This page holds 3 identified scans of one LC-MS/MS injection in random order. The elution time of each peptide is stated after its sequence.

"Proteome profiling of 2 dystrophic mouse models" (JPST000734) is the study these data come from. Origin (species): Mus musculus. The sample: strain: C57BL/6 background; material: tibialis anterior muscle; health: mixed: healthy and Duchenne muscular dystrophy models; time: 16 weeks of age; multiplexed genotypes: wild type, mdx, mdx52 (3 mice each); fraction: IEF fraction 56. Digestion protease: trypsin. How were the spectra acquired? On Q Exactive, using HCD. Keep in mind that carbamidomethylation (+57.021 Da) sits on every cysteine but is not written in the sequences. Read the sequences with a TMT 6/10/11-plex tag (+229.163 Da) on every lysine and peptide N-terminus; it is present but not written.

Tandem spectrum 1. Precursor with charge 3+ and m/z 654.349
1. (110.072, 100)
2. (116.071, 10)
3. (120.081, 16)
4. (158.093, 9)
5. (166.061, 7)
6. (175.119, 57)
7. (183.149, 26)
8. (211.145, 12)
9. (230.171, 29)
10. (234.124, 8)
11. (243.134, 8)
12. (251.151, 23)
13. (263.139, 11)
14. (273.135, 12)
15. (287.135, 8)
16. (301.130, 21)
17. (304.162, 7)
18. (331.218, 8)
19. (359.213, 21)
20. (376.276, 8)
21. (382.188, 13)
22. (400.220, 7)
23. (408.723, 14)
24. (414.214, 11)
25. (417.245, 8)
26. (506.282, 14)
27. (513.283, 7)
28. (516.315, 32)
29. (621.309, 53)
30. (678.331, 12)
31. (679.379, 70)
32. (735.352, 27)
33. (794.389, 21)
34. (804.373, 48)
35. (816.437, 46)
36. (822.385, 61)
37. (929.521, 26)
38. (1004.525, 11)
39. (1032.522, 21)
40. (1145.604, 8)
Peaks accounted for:
m/z 175.119: y1 +R
m/z 304.162: y2 +E
m/z 417.245: y3 +L
m/z 516.315: y4 +V
m/z 679.379: y5 +Y
m/z 816.437: y6 +H
m/z 408.723: y6++
m/z 929.521: y7 +L
m/z 359.213: b1 +E
m/z 506.282: b2 +F
m/z 621.309: b3 +D
m/z 678.331: b4 +G
m/z 735.352: b5 +G
m/z 822.385: b6 +S
m/z 1032.522: b8 +PI
m/z 1145.604: b9 +L
m/z 158.093: y1-NH3
m/z 287.135: y2-NH3
m/z 400.220: y3-NH3
m/z 804.373: b6-H2O
m/z 331.218: a1
m/z 794.389: a6
m/z 1004.525: a8
m/z 183.149: int. PI-CO
m/z 211.145: int. PI
m/z 243.134: int. LE
m/z 251.151: int. LH
m/z 263.139: int. YV
m/z 273.135: int. HY-CO
m/z 301.130: int. HY
m/z 414.214: int. LHY
m/z 513.283: int. LHYV
m/z 110.072: H immonium
m/z 120.081: F immonium
m/z 230.171: whole tag
ID: EFDGGSPILHYVLER (very high, 99%)
Eluted at 53.8 min

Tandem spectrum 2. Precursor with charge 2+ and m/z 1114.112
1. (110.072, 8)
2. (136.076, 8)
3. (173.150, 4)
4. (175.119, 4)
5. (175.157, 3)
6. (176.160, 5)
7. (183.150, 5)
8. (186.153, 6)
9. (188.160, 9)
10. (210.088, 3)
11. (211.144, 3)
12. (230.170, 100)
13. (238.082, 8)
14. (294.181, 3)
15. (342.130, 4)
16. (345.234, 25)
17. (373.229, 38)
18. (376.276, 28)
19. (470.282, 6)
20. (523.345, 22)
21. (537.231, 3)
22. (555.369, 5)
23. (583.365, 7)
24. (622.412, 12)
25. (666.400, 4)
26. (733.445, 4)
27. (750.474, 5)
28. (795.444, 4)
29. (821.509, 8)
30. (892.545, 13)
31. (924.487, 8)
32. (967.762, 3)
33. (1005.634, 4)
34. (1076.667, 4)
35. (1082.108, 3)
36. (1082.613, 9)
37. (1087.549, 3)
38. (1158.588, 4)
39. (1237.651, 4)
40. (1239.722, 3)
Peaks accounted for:
m/z 376.276: y1 +K
m/z 523.345: y2 +F
m/z 622.412: y3 +V
m/z 750.474: y4 +Q
m/z 821.509: y5 +A
m/z 892.545: y6 +A
m/z 1005.634: y7 +I
m/z 1076.667: y8 +A
m/z 1239.722: y9 +Y
m/z 373.229: b1 +E[+14.0157]
m/z 470.282: b2 +P
m/z 583.365: b3 +L
m/z 733.445: y4-NH3
m/z 666.400: b4-CH4SO
m/z 795.444: b5-CH4SO
m/z 924.487: b6-CH4SO
m/z 1087.549: b7-CH4SO
m/z 1158.588: b8-CH4SO
m/z 345.234: a1
m/z 555.369: a3
m/z 1082.108: precursor-CH4SO++
m/z 183.150: int. PL-CO
m/z 211.144: int. PL
m/z 136.076: Y immonium
m/z 230.170: whole tag
ID: E[+14.0157]PLM[+15.9949]EEYAIAAQVFK (high, 90%)
Eluted at 58.7 min

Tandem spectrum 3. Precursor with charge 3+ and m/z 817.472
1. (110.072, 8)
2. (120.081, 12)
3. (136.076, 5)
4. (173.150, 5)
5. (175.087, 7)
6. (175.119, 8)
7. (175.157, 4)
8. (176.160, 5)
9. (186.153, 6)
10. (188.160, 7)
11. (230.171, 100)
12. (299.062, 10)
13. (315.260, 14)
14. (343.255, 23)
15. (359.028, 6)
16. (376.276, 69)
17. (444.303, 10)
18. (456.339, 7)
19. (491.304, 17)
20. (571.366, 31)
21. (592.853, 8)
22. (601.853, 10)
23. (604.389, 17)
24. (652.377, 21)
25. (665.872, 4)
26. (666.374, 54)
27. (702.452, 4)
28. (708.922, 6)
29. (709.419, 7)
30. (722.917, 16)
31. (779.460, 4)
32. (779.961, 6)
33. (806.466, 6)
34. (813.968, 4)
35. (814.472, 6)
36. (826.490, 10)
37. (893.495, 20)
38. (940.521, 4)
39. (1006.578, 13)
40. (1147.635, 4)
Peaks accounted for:
m/z 376.276: y1 +K
m/z 491.304: y2 +D
m/z 604.389: y3 +L
m/z 806.466: y4 +W[+15.9949]
m/z 893.495: y5 +S
m/z 1006.578: y6 +I
m/z 940.521: y11++
m/z 343.255: b1 +I
m/z 456.339: b2 +L
m/z 571.366: b3 +D
m/z 601.853: b6++ +KCN
m/z 666.374: b7++ +E
m/z 722.917: b8++ +I
m/z 779.460: b9++ +I
m/z 592.853: b6-H2O++
m/z 813.968: b10-H2O++
m/z 315.260: a1
m/z 230.171: whole tag
m/z 779.961: b9++ M+1
m/z 814.472: b10-H2O++ M+1
ID: ILDKCNEIISW[+15.9949]LDK (high, 90%)
Eluted at 57.4 min